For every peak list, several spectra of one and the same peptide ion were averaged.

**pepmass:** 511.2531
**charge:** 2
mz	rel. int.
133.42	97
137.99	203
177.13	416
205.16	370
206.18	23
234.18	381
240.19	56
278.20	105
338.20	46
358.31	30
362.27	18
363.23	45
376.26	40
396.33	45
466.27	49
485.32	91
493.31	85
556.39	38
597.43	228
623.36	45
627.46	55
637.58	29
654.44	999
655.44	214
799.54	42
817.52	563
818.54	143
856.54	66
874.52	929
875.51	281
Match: FGYGLSYSK (prob. 99%)
Molecular formula: C49H68N10O14
Calculated monoisotopic mass: 1020.4916 Da
Cleavages seen: 6 of 8
Residues the ladder does not order: L5-Y7
Marked peaks: y6 (654.44), y8 (874.52), y7 (817.52), a2 (177.13), y2 (234.18), b2 (205.16), b8 (875.51), y5 (597.43), y6 iso1 (655.44), y7 iso1 (818.54), y8-H2O (856.54), y4-H2O (466.27), y7-H2O (799.54)

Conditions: In terms of species, the sample is from Zea mays. Dissociation method: HCD. Fragment masses are of low resolution, good to about 0.5 m/z.